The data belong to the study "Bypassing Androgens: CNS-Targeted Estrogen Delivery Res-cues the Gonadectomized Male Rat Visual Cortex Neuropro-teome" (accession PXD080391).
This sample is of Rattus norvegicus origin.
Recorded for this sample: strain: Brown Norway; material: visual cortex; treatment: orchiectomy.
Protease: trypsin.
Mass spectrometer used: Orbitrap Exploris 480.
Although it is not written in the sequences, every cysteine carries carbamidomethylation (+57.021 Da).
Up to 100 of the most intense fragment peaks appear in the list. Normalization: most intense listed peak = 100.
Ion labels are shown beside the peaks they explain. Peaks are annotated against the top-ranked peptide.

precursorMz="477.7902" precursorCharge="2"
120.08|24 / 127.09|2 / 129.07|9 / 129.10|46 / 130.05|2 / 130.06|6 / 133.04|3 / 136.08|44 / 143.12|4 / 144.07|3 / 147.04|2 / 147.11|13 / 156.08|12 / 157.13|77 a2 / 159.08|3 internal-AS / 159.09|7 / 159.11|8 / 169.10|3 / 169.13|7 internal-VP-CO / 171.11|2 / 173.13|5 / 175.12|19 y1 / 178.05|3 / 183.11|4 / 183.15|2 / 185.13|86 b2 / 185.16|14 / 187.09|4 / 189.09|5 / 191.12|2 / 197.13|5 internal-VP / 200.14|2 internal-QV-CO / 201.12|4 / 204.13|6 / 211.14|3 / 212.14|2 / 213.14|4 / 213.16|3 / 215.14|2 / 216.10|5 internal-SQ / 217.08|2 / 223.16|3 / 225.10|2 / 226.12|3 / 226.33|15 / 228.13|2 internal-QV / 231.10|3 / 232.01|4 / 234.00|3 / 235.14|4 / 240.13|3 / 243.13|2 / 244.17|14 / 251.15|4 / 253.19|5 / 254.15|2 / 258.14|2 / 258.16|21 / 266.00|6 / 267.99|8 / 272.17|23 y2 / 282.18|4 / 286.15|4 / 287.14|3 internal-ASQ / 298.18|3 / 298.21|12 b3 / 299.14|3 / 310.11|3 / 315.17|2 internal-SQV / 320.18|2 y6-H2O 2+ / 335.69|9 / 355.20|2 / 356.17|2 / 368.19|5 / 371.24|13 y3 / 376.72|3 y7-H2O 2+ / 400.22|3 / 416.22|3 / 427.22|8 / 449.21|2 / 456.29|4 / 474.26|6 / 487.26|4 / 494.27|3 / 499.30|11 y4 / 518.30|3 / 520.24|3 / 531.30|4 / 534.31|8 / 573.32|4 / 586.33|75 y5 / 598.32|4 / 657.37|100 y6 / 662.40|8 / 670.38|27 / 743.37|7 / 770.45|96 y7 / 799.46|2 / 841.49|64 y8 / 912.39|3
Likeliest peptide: IALASQVPR
Posterior probability: 99%
Calculated mass: 953.5658 Da
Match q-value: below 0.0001
Measured neutral mass: 953.566 Da
Residues the ladder does not order: none